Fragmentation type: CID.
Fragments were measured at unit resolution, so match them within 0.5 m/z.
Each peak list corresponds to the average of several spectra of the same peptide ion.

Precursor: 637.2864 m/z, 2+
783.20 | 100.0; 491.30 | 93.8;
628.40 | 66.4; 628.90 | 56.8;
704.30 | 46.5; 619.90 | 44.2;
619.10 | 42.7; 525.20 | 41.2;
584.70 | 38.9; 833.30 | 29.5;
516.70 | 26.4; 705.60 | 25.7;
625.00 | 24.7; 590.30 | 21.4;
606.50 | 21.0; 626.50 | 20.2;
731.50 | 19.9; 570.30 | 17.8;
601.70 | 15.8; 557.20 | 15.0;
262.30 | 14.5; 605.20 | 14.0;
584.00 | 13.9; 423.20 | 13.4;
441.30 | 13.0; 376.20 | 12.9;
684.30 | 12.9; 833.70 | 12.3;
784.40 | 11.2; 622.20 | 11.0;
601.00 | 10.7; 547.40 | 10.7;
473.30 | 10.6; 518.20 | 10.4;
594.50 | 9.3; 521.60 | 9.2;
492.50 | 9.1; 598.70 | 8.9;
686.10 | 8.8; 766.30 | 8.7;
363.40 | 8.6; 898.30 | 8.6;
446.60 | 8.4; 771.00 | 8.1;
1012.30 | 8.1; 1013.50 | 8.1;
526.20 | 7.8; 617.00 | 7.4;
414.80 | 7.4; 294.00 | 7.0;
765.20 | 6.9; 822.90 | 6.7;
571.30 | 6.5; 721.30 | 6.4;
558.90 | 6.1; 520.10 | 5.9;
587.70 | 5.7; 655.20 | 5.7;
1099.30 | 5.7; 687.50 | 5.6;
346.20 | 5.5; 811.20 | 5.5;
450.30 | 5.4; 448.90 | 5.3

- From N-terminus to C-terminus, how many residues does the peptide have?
  A total of 11 residues.

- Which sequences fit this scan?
  Q[-17.0265]ISEENVDNSR [near certain, 99%]

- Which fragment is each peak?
  * 262.30 = y2
* 294.00 = b3-H2O
* 376.20 = y3
* 423.20 = b4-H2O
* 441.30 = b4
* 491.30 = y4
* 525.20 = y9++
* 570.30 = b5
* 571.30 = b5 isotope
* 590.30 = y5
* 628.40 = prec-H2O++
* 684.30 = b6
* 687.50 = y6-NH3
* 704.30 = y6
* 765.20 = b7-H2O
* 766.30 = b7-NH3
* 783.20 = b7
* 833.30 = y7
* 898.30 = b8
* 1012.30 = b9
* 1099.30 = b10

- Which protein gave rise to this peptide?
  Tyrosine-protein phosphatase 1 (pyp1, P27574), residues 401 to 411.